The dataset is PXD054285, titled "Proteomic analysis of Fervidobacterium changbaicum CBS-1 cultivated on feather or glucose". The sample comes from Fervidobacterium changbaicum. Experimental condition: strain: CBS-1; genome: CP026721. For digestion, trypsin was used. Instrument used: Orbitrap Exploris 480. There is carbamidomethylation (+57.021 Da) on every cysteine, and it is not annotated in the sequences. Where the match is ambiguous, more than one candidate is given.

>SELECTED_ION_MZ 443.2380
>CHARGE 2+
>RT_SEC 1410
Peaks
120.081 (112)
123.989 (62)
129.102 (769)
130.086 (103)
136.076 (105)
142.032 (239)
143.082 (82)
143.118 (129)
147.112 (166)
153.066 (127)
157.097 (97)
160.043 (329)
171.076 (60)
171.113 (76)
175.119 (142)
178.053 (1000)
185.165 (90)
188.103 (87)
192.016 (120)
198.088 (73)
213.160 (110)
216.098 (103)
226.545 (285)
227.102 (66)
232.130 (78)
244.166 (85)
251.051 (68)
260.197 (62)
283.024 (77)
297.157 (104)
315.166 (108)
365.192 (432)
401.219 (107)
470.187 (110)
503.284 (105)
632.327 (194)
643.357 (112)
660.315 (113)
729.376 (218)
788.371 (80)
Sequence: GVPEDQLK - 99%
PTMs: none
Calculated monoisotopic mass: 884.4603 Da
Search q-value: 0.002
Source protein: Fructose-1,6-bisphosphate aldolase, class II (fba, A0ABX5QPG2)
Residues: 239-246
Protein's organism: Fervidobacterium changbaicum
Assigned peaks:
ion	m/z
y1	147.112
y2	260.197
y4	503.284
y5	632.327
y6	729.376
y6^2+	365.192
b2	157.097
y1-17	130.086
a2	129.102
internal PEDQ	470.187